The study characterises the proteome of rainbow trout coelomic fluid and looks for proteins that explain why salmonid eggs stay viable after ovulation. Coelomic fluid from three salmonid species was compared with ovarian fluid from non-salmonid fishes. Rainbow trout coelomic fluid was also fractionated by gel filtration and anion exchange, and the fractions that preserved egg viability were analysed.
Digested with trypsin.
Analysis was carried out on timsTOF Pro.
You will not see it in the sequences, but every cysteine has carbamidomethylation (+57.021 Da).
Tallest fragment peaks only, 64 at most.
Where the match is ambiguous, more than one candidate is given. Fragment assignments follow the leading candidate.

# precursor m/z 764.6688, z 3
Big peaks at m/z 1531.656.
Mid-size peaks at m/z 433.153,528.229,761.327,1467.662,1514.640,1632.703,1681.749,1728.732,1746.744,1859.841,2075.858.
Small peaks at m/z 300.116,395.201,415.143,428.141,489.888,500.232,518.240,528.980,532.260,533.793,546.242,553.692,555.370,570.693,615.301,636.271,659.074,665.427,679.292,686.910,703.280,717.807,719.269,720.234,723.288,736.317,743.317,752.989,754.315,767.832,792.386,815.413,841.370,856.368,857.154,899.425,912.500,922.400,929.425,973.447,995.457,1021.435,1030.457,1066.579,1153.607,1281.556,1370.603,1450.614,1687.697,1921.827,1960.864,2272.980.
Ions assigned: 395.201 y3 | 415.143 b4-H2O | 433.153 b4 | 518.240 a5 | 528.229 b5-H2O | 532.260 y4 | 546.242 b5 | 615.301 y5-CH4SO | 636.271 y10(2+) | 679.292 y5 | 717.807 y11(2+) | 743.317 b7-H2O | 761.327 b7 | 792.386 y6 | 815.413 y7-CH4SO | 841.370 b8-NH3 | 1021.435 b9 | 1370.603 y11-CH4SO | 1467.662 y12-CH4SO | 1514.640 y12-NH3 | 1531.656 y12 | 1632.703 y13 | 1728.732 y14-H2O | 1746.744 y14 | 1859.841 y15 | 1960.864 y16
Top candidate: DTDTLNTPYDYNSIM[Oxidation]HYGR (confident, 99%)
Mods: oxidation on M15
Calculated monoisotopic mass: 2290.9801 Da
Matched intensity: 68%
Cleavages seen: 11 of 18
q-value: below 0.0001